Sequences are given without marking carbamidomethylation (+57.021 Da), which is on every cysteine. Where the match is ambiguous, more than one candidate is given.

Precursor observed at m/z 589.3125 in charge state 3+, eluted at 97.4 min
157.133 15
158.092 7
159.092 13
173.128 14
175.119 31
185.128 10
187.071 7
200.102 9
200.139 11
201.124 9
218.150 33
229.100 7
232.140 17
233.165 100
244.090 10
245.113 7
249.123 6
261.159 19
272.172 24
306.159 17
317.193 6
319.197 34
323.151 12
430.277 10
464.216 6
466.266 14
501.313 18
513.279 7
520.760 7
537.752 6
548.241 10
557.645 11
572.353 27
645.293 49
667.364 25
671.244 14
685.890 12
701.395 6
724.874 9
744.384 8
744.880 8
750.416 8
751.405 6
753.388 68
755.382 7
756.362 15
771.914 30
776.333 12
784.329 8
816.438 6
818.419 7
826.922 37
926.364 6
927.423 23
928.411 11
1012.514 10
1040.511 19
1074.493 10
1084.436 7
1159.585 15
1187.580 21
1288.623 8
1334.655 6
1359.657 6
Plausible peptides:
1. LFGDAIRQDGNLFTAK (prob. 99%)
Mods: none
Mass error: -0.1 ppm
Intensity explained: 43%
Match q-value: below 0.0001
From protein: Lipoprotein, putative (SPO3094, Q5LNV9)
Location: 194-209
Interpreted peaks:
157.133 15 unassigned
158.092 7 unassigned
159.092 13 unassigned
173.128 14 unassigned
175.119 31 unassigned
185.128 10 unassigned
187.071 7 unassigned
200.102 9 unassigned
200.139 11 y2-H2O
201.124 9 y2-NH3
218.150 33 y2
229.100 7 unassigned
232.140 17 unassigned
233.165 100 a2
244.090 10 int GDA
245.113 7 unassigned
249.123 6 unassigned
261.159 19 b2
272.172 24 unassigned
306.159 17 unassigned
317.193 6 unassigned
319.197 34 y3
323.151 12 unassigned
430.277 10 unassigned
464.216 6 unassigned
466.266 14 y4
501.313 18 unassigned
513.279 7 int IRQD
520.760 7 unassigned
537.752 6 unassigned
548.241 10 unassigned
557.645 11 unassigned
572.353 27 unassigned
645.293 49 unassigned
667.364 25 y12^2+
671.244 14 unassigned
685.890 12 unassigned
701.395 6 unassigned
724.874 9 y13^2+
744.384 8 y14-H2O^2+
744.880 8 y14-NH3^2+
750.416 8 y7
751.405 6 unassigned
753.388 68 y14^2+
755.382 7 unassigned
756.362 15 unassigned
771.914 30 unassigned
776.333 12 unassigned
784.329 8 unassigned
816.438 6 unassigned
818.419 7 unassigned
826.922 37 y15^2+
926.364 6 unassigned
927.423 23 unassigned
928.411 11 unassigned
1012.514 10 unassigned
1040.511 19 unassigned
1074.493 10 unassigned
1084.436 7 unassigned
1159.585 15 a11
1187.580 21 b11
1288.623 8 unassigned
1334.655 6 unassigned
1359.657 6 unassigned
Probably mixed in: MTHDDAIADNLAALAAR, charge 3, m/z 590.29; its peaks: 175.119 -> y1, 317.193 -> y3, 430.277 -> y4, 501.313 -> y5, 572.353 -> y6, 671.244 -> b6, 784.329 -> b7, 1084.436 -> b10

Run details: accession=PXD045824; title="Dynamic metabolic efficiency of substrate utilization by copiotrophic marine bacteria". The study's record names Alteromonas macleodii and Ruegeria pomeroyi DSS-3. Sample details: strain: DSS-3; material: cells; medium: glucose + acetate. The peptides result from digestion with trypsin. Instrument | Orbitrap Fusion.